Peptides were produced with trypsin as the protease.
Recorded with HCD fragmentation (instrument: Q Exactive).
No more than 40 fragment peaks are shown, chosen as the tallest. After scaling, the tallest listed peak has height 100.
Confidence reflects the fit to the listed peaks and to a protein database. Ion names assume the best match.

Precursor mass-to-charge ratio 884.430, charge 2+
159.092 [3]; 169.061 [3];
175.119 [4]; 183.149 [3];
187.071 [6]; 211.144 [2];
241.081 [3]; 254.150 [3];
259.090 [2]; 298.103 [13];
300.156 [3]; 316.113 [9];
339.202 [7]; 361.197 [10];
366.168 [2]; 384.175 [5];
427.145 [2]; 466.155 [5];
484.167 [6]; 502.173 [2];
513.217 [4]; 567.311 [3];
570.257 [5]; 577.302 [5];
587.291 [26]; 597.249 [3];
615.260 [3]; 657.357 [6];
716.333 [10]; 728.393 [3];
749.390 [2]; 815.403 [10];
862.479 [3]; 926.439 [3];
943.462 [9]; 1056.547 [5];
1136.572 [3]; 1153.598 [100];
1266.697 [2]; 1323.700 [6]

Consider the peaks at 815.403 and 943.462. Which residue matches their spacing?
Gap of 128.059 observed, consistent with residue mass 128.059 for glutamine (Q).

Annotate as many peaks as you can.
m/z 1153.598: y9
m/z 587.291: y4
m/z 298.103: b3-H2O
m/z 716.333: y5
m/z 815.403: y6
m/z 361.197: y2
m/z 943.462: y7
m/z 316.113: b3
m/z 339.202: PLQ internal
m/z 484.167: b5-H2O
m/z 187.071: b2
m/z 1323.700: y11
m/z 577.302: y9++
m/z 1056.547: y8
m/z 175.119: y1
m/z 567.311: PLQVE internal
m/z 615.260: b6
m/z 183.149: LP-CO internal
m/z 926.439: y7-NH3
m/z 241.081: EE-H2O internal
m/z 300.156: EGL internal
m/z 159.092: imm(W)
m/z 597.249: b6-H2O
m/z 1136.572: y9-NH3
m/z 169.061: b2-H2O
m/z 211.144: LP internal
m/z 427.145: b4-H2O
m/z 502.173: b5
m/z 259.090: EE internal

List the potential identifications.
EGEEGLPLQVEPEWR, probability 99%

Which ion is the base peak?
The peak at m/z 1153.598 is the ion y9, which here means the last 9 residues (PLQVEPEWR), charge 1+.

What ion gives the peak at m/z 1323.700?
The ion y11 gives the peak at m/z 1323.700; it corresponds to the last 11 residues (GLPLQVEPEWR), charge 1+.

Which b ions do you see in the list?
b2, b3, b5 and b6.

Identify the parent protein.
RNA helicase (Mov10, A6K3P8), residues 987 to 1001.